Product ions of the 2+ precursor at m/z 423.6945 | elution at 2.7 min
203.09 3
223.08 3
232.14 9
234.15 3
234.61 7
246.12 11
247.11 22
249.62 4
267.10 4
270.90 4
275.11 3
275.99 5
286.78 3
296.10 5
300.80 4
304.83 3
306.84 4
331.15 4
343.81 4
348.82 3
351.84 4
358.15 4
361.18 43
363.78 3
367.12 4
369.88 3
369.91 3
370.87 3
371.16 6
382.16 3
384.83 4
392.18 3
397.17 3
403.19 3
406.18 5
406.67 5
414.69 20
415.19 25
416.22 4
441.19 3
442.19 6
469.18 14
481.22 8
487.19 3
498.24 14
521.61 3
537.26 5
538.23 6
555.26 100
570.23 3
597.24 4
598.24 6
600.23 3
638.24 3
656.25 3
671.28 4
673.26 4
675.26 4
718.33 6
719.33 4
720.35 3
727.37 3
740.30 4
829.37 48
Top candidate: QYGHEGR (very strong)
PTMs: none; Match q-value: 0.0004; Organism: Caulobacter vibrioides; Precursor neutral mass: 845.374 Da; Residues the ladder does not order: G6-R7
Identified fragments: 232.14 is y2 | 234.61 is b4-H2O^2 | 249.62 is y4^2 | 275.11 is b2-NH3 | 358.15 is internal YGH | 361.18 is y3 | 414.69 is p-H2O^2 | 415.19 is p-NH3^2 | 469.18 is b4-NH3 | 481.22 is y4-NH3 | 498.24 is y4 | 537.26 is y5-H2O | 538.23 is y5-NH3 | 555.26 is y5 | 597.24 is b5-H2O | 598.24 is b5-NH3 | 718.33 is y6

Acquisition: The biological source of the sample is Caulobacter vibrioides NA1000. Recorded for this sample: strain: NA1000; medium: PYE. Proteins were proteolysed with trypsin. Analysis was carried out on timsTOF Pro.